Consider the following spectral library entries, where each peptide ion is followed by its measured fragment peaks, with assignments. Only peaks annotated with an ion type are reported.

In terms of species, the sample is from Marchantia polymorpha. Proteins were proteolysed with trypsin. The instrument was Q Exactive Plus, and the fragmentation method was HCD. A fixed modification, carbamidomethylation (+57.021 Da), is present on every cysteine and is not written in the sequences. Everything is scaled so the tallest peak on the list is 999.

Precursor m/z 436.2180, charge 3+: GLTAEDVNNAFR
m/z 102.055 intensidad 125 [Imm-E]
m/z 120.081 intensidad 243 [Imm-F]
m/z 143.118 intensidad 999 [a2]
m/z 145.097 intensidad 355 [TA-28 internal]
m/z 158.092 intensidad 64 [y1-17]
m/z 171.112 intensidad 349 [b2]
m/z 173.092 intensidad 378 [TA internal]
m/z 175.119 intensidad 423 [y1]
m/z 201.087 intensidad 82 [AE internal]
m/z 244.165 intensidad 265 [a3]
m/z 254.149 intensidad 80 [b3-18]
m/z 272.160 intensidad 111 [b3]
m/z 305.160 intensidad 63 [y2-17]
m/z 316.113 intensidad 89 [AED internal]
m/z 322.187 intensidad 517 [y2]
m/z 325.186 intensidad 92 [b4-18]
m/z 393.224 intensidad 293 [y3]
m/z 417.159 intensidad 100 [TAED internal]
m/z 490.237 intensidad 94 [y4-17]
m/z 507.266 intensidad 323 [y4]
m/z 569.255 intensidad 217 [b6-18]
m/z 587.259 intensidad 225 [b6]
m/z 604.282 intensidad 170 [y5-17]
m/z 621.309 intensidad 337 [y5]
m/z 720.381 intensidad 102 [y6]
m/z 835.401 intensidad 200 [y7]
m/z 947.414 intensidad 66 [y8-17]
m/z 964.445 intensidad 145 [y8]
Conf.: near certain

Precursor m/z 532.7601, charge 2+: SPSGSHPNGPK
m/z 110.072 intensidad 214 [Imm-H]
m/z 129.103 intensidad 692 [y1-18]
m/z 130.086 intensidad 183 [y1-17]
m/z 147.113 intensidad 619 [y1]
m/z 157.097 intensidad 769 [a2]
m/z 185.092 intensidad 539 [b2]
m/z 254.114 intensidad 194 [b3-18]
m/z 301.189 intensidad 173 [y3]
m/z 431.715 intensidad 238 [y9-18^2]
m/z 440.716 intensidad 356 [y9^2]
m/z 480.240 intensidad 148 [y10-18^2]
m/z 489.244 intensidad 999 [y10^2]
m/z 512.282 intensidad 659 [y5]
m/z 523.756 intensidad 449 [p-18^2]
m/z 793.387 intensidad 326 [y8]
m/z 880.422 intensidad 811 [y9]
Conf.: near certain

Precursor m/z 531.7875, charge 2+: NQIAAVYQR
m/z 101.071 intensidad 219 [Imm-Q]
m/z 136.075 intensidad 999 [Imm-Y]
m/z 175.119 intensidad 601 [y1]
m/z 226.081 intensidad 291 [b2-17]
m/z 243.108 intensidad 746 [b2]
m/z 303.176 intensidad 262 [y2]
m/z 356.193 intensidad 198 [b3]
m/z 636.345 intensidad 352 [y5]
m/z 707.381 intensidad 928 [y6]
Conf.: near certain

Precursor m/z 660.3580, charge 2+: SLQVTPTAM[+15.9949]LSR
m/z 101.071 intensidad 498 [Imm-Q]
m/z 173.128 intensidad 452 [a2]
m/z 175.119 intensidad 213 [y1]
m/z 201.123 intensidad 355 [b2]
m/z 329.181 intensidad 598 [b3]
m/z 396.206 intensidad 188 [y7^2]
m/z 551.289 intensidad 278 [y10-18^2]
m/z 727.409 intensidad 496 [y7-64]
m/z 791.406 intensidad 999 [y7]
m/z 828.456 intensidad 241 [y8-64]
m/z 892.455 intensidad 602 [y8]
m/z 927.530 intensidad 210 [y9-64]
m/z 991.520 intensidad 377 [y9]
Conf.: very likely

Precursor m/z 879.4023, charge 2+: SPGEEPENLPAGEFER
m/z 157.097 intensidad 123 [a2]
m/z 175.119 intensidad 88 [y1]
m/z 185.092 intensidad 106 [b2]
m/z 187.071 intensidad 42 [GE internal]
m/z 227.101 intensidad 34 [EP internal]
m/z 242.112 intensidad 82 [b3]
m/z 284.123 intensidad 99 [PGE internal]
m/z 341.146 intensidad 44 [PEN internal]
m/z 343.160 intensidad 67 [a4]
m/z 353.144 intensidad 52 [b4-18]
m/z 371.155 intensidad 176 [b4]
m/z 413.166 intensidad 121 [PGEE internal]
m/z 451.228 intensidad 62 [y3]
m/z 472.202 intensidad 62 [a5]
m/z 482.187 intensidad 109 [b5-18]
m/z 500.197 intensidad 366 [b5]
m/z 629.804 intensidad 104 [y11^2]
m/z 637.293 intensidad 57 [y5]
m/z 805.382 intensidad 733 [y7]
m/z 823.306 intensidad 32 [b8-17]
m/z 826.876 intensidad 32 [y15-18^2]
m/z 835.884 intensidad 161 [y15^2]
m/z 840.332 intensidad 35 [b8]
m/z 870.394 intensidad 75 [p-18^2]
m/z 918.470 intensidad 140 [y8]
m/z 935.407 intensidad 29 [b9-18]
m/z 953.417 intensidad 92 [b9]
m/z 1032.507 intensidad 104 [y9]
m/z 1161.547 intensidad 47 [y10]
m/z 1258.603 intensidad 999 [y11]
m/z 1387.651 intensidad 124 [y12]
m/z 1573.710 intensidad 99 [y14]
Conf.: near certain

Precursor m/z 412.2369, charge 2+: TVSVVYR
m/z 136.076 intensidad 69 [Imm-Y]
m/z 158.092 intensidad 29 [y1-17]
m/z 159.112 intensidad 36 [VS-28 internal]
m/z 173.128 intensidad 999 [a2]
m/z 175.119 intensidad 115 [y1]
m/z 187.107 intensidad 291 [VS internal]
m/z 201.123 intensidad 167 [b2]
m/z 270.144 intensidad 18 [b3-18]
m/z 286.176 intensidad 28 [VSV internal]
m/z 303.177 intensidad 61 [y5-18^2]
m/z 321.155 intensidad 57 [y2-17]
m/z 338.180 intensidad 30 [y2]
m/z 420.222 intensidad 25 [y3-17]
m/z 437.249 intensidad 89 [y3]
m/z 536.317 intensidad 54 [y4]
m/z 606.324 intensidad 15 [y5-17]
m/z 623.350 intensidad 928 [y5]
m/z 722.419 intensidad 29 [y6]
Conf.: near certain